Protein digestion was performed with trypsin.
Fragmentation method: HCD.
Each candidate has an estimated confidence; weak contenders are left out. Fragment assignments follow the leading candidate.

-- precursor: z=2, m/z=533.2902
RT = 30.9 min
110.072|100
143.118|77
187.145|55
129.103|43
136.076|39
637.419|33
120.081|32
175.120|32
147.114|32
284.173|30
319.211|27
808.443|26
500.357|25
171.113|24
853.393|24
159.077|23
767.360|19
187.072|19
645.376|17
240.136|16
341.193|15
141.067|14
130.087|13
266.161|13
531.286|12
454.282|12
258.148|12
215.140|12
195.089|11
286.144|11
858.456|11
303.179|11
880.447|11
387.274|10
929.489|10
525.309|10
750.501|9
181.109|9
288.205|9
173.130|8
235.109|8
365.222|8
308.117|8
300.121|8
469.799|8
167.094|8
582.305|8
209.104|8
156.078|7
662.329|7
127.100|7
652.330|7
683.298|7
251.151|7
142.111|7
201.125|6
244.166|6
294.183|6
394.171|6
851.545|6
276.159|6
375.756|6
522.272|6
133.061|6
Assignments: 110.072 (immonium H), 120.081 (immonium F), 129.103 (y1-H2O), 130.087 (y1-NH3), 136.076 (immonium Y), 147.114 (y1), 240.136 (b3-H2O), 258.148 (b3), 266.161 (y2-H2O), 284.173 (y2), 645.376 (y5), 808.443 (y6)
Sequences that fit:
1. GSIYTFLHK, probability 0.99
Modifications: none | Elemental formula: C51H76N12O13 | Calculated mass: 1064.5655 Da | Explained intensity: 34% | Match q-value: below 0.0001 | Precursor neutral mass: 1064.566 Da | Order not fixed by the main ion series: G1-I3, T5-L7
Probable second peptide in the scan: GELDDTAAFK [z=2] - 187.072 (b2), 294.183 (y2), 365.222 (y3), 652.330 (y6), 767.360 (y7), 880.447 (y8)